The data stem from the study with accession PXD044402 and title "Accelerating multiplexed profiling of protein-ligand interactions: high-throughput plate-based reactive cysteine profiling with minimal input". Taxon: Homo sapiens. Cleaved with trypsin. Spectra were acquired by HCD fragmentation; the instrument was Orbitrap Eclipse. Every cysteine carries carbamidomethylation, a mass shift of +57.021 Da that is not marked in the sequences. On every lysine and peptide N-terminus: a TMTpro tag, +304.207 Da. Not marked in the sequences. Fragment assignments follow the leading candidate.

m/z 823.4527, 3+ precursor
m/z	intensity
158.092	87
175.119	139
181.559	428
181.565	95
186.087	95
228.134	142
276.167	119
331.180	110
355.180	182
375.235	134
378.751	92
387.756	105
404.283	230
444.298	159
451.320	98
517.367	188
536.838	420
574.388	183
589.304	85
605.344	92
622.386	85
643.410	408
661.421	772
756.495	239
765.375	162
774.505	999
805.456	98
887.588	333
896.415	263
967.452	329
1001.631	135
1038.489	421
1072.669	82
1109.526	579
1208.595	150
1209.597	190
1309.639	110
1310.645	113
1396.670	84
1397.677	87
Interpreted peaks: y1-NH3 = 158.092, y1 = 175.119, internal-NA = 186.087, internal-LN = 228.134, y2 = 276.167, y3 = 375.235, b1 = 404.283, b2 = 517.367, b3 = 574.388, y5 = 605.344, b4-H2O = 643.410, b4 = 661.421, b5-H2O = 756.495, y6 = 765.375, b5 = 774.505, b6 = 887.588, y7 = 896.415, y8 = 967.452, b7 = 1001.631, y9 = 1038.489, b8 = 1072.669, y10 = 1109.526, y11 = 1208.595, y11 M+1 = 1209.597, y12 = 1309.639, y12 M+1 = 1310.645, y13 = 1396.670, y13 M+1 = 1397.677
Best hit: VLGSILNASTVAAAMCMVVTR, probability 99%
PTMs: only the fixed ones | Formula: C99[13C]7H187N27[15N]2O31S3 | Explained intensity: 78% | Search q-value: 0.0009 | Species: Homo sapiens | Measured neutral mass: 2467.336 Da | Order not fixed by the main ion series: M17-V18